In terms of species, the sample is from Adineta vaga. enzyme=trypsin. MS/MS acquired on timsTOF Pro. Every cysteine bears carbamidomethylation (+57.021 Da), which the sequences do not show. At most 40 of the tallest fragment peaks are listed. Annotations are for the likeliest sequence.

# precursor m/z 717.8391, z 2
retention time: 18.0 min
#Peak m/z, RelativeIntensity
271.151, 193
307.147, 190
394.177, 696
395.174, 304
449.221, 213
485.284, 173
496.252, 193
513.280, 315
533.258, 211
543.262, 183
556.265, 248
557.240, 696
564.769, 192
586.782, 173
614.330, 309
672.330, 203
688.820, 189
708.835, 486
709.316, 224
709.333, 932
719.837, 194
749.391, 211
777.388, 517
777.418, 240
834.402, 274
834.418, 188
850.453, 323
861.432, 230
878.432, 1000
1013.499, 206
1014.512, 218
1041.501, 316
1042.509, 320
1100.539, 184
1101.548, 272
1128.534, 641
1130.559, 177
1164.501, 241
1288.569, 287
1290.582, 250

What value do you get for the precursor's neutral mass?
Multiplying (m/z − 1.00728) by 2 gives a neutral mass of 1433.664 Da.

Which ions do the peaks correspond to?
b2 at 271.151 | y2 at 307.147 | y3 at 394.177 | a4 at 485.284 | b4-NH3 at 496.252 | b4 at 513.280 | b9-NH3++ at 556.265 | y4 at 557.240 | b9++ at 564.769 | b5 at 614.330 | precursor-H2O++ at 708.835 | precursor-NH3++ at 709.316 | a6 at 749.391 | b6 at 777.388 | b7 at 878.432 | b8 at 1041.501 | b8 iso1 at 1042.509 | a9 at 1100.539 | b9 at 1128.534 | b10 at 1288.569

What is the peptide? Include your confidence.
#1 NRLETYTYSCK	99%

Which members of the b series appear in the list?
b2, b4, b5, b6, b7, b8, b9 and b10.

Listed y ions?
y2, y3 and y4.